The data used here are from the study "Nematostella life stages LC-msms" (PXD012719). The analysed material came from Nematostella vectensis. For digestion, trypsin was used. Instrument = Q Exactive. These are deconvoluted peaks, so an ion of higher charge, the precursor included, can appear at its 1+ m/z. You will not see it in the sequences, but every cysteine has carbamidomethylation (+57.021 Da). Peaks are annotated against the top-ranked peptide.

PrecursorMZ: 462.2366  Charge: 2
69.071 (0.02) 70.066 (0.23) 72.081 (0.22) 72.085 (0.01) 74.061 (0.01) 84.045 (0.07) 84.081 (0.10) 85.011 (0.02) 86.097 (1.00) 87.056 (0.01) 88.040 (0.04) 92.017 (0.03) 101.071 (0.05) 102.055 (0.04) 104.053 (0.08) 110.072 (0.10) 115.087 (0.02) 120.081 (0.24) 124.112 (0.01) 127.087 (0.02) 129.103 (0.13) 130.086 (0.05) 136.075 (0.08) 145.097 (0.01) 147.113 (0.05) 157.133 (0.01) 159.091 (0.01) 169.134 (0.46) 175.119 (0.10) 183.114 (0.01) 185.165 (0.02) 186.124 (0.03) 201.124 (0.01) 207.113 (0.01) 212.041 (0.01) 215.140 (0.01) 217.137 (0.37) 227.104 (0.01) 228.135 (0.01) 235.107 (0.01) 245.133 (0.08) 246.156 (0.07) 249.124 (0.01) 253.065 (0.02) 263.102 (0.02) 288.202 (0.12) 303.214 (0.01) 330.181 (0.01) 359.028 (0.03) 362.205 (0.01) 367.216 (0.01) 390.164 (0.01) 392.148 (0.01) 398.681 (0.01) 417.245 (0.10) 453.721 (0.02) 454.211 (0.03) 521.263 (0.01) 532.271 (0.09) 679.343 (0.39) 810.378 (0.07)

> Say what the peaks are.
[(175.12, "y1"), (288.20, "y2"), (417.25, "y3"), (532.27, "y4"), (679.34, "y5"), (810.38, "y6"), (245.13, "b2"), (217.14, "a2"), (453.72, "parent-NH3^2"), (235.11, "int(FD-CO)"), (263.10, "int(FD)"), (392.15, "int(FDE)"), (84.05, "immonium E-H2O"), (86.10, "immonium L/I"), (88.04, "immonium D"), (102.06, "immonium E"), (104.05, "immonium M"), (120.08, "immonium F")]

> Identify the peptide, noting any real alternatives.
LMFDELR, firm

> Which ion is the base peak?
At m/z 86.097 the ion is immonium L/I, which denotes the immonium ion of leucine or isoleucine.